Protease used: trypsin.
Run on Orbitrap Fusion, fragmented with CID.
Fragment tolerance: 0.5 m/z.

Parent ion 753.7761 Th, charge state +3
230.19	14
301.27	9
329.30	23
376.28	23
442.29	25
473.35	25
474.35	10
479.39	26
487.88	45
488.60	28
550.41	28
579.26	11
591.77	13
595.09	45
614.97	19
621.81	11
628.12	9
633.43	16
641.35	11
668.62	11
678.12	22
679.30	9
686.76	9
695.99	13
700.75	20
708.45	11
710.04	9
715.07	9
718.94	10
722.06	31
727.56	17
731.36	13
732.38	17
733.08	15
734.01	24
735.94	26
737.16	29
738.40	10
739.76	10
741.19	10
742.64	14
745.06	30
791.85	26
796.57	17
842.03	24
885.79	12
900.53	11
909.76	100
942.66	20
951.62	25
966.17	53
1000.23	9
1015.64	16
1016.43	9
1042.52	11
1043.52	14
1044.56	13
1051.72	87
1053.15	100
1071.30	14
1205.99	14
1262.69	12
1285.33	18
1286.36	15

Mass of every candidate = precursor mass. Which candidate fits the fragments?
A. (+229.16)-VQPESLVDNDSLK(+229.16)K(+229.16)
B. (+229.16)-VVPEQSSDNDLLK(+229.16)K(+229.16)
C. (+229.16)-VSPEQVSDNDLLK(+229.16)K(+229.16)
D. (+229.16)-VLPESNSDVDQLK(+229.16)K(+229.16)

Best fit: D

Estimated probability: 98%
Labelled peaks: y12++ (909.76) | y13++ (966.17) | y6++ (595.09) | y4++ (487.88) | b2+ (442.29) | b1+ (329.30) | y1+ (376.28) | b13++ (942.66) | y10++ (796.57) | y8++ (695.99) | b4+ (668.62) | a1+ (301.27)